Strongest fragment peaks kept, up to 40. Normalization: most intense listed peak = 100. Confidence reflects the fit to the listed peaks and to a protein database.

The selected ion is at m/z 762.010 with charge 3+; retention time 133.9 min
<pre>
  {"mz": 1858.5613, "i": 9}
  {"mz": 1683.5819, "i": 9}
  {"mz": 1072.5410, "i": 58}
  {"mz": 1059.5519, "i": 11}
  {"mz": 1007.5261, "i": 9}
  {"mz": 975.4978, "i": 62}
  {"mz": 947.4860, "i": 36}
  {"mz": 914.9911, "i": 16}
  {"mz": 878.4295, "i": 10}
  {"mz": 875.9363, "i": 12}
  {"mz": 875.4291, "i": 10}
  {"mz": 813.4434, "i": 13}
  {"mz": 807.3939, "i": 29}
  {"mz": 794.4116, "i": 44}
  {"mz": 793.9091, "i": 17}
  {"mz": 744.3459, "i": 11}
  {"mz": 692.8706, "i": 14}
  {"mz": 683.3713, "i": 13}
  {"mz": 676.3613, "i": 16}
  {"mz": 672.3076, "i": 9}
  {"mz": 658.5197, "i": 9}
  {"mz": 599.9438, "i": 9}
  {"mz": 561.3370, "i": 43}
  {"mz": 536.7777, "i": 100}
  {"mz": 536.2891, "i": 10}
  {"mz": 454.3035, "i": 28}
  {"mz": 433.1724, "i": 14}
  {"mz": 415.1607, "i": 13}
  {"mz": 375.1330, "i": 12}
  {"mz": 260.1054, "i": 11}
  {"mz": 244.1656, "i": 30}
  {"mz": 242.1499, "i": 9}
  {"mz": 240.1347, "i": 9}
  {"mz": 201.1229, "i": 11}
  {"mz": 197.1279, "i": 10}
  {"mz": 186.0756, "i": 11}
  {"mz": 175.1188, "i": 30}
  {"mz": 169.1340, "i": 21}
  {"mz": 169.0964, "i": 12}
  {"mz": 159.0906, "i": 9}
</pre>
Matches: {"EGYTVC[Carbamidomethyl]VDC[Carbamidomethyl]QPPAMN[Deamidated]SVSLR": "90%"}
Modifications: carbamidomethylation on C6, carbamidomethylation on C9 and deamidation on N15; Calculated mass: 2282.9970 Da; Matched intensity: 53%; Bonds covered: 7 of 19; Protein match: Somatomedin-B and thrombospondin type-1 domain-containing protein (SBSPON, Q8IVN8); Residues: 197-216; Precursor neutral mass: 2283.008 Da; Stretches of unproven order: E1-Q10, S16-L19
Assignments: y10^2 536.7777, y9 975.4978, y10 1072.5410, y5 561.3370, y1 175.1188, y7 807.3939, y6 676.3613, b4-H2O 433.1724, int. PAMN[Deamidated] 415.1607, int. C[Carbamidomethyl]VD 375.1330, int. PA 169.0964, int. TV 201.1229, int. VC[Carbamidomethyl] 260.1054, y8 878.4295, y12-NH3^2 672.3076

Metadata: In terms of species, the sample is from Homo sapiens. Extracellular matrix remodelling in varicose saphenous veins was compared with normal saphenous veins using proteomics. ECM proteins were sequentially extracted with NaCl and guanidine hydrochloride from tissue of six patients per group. The sample: material: saphenous vein tissue; clinical group: varicose vein; extract: 4 M guanidine hydrochloride extract. Digestion enzyme: trypsin. Fragmentation: HCD.